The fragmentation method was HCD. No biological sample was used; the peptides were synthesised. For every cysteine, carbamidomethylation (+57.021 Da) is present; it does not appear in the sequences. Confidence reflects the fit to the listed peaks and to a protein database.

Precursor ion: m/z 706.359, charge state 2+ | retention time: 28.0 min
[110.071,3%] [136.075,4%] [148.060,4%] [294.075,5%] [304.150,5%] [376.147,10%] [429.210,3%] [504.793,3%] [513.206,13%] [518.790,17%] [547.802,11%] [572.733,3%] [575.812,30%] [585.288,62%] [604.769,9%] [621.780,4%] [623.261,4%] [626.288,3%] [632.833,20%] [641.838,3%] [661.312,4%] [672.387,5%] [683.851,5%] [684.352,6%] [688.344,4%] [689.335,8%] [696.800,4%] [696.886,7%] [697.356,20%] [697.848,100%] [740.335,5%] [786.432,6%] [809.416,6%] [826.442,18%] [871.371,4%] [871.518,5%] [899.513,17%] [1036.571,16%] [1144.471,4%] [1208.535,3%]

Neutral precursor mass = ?
From (m/z − 1.00728) × 2 we get 1410.703 Da.

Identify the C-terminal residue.
Glutamate, E.

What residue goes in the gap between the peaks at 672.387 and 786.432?
gap=114.045; residue=asparagine (N); residue mass=114.043

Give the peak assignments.
148.060 = y1+, 376.147 = y3+, 513.206 = y4+, 626.288 = y5+, 740.335 = y6+, 871.371 = y7+, 672.387 = b6+, 786.432 = b7+, 899.513 = b8+, 1036.571 = b9+, 518.790 = b9++, 575.812 = b10++, 632.833 = b11++, 871.518 = a8+, 697.356 = parent-H2O++, 697.848 = parent-NH3++, 110.071 = imm(H)

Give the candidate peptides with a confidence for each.
SARILMNLHNNE (99%)

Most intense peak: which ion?
The signal at m/z 697.848 is annotated parent-NH3++: the whole peptide after loss of ammonia.

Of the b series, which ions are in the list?
b6, b7, b8, b9, b10 and b11.

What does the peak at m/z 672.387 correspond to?
Peak at m/z 672.387, assigned b6+: the first 6 residues (SARILM), charge 1+.